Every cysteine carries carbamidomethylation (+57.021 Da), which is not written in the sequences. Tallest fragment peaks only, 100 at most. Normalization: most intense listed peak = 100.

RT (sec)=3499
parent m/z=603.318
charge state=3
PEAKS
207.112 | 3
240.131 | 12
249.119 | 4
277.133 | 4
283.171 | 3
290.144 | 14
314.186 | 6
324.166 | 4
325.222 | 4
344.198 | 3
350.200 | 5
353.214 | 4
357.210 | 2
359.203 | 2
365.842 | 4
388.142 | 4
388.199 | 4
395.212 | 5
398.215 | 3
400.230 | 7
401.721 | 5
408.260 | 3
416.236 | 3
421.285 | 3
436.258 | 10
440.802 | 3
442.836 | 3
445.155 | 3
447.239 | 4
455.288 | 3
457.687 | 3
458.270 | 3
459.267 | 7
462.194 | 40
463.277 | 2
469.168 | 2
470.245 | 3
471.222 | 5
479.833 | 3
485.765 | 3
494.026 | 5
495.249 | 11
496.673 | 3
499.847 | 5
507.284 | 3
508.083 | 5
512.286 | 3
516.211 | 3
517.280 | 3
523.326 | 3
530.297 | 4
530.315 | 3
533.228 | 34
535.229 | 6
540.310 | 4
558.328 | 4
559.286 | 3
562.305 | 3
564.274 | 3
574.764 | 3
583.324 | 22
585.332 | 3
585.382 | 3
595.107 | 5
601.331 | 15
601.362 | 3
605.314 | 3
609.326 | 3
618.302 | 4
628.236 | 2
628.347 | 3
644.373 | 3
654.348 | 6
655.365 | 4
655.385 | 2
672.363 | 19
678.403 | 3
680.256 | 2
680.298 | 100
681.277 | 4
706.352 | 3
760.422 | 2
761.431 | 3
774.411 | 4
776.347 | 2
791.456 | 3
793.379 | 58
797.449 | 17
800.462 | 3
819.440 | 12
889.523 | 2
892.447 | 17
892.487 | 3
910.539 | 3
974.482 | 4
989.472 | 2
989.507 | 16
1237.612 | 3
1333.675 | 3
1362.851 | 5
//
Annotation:
290.144: y2 +DR
462.194: y4 +GD
533.228: y5 +A
680.298: y6 +F
793.379: y7 +I
892.447: y8 +V
989.507: y9 +P
495.249: y9 2+
1237.612: y11 +TF
672.363: b7
819.440: b8 +F
388.142: y3-NH3
516.211: y5-NH3
776.347: y7-NH3
1333.675: y12-NH3
654.348: b7-H2O
644.373: a7
240.131: internal APA
353.214: internal PAAL
357.210: internal AALT
585.332: internal PVIFAG
601.331: internal PAALTF
Best match: FAPAALTFPVIFAGDDR
ID confidence: 99%
Theoretical neutral mass: 1806.9305 Da; Matched intensity: 55%; Bond coverage: 9 of 16; Protein match: SapC surface layer protein (CCNA_00215, A0A0H3C4Q7); Position in protein: 56-72; Organism: Caulobacter vibrioides; Precursor neutral mass: 1806.932 Da; Order taken from the database: F1-L6, G14-D15, D16-R17

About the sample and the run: Derived from Caulobacter vibrioides NA1000. Experimental condition: strain: NA1000; medium: PYE. The enzyme used for digestion was trypsin. Instrument: timsTOF Pro.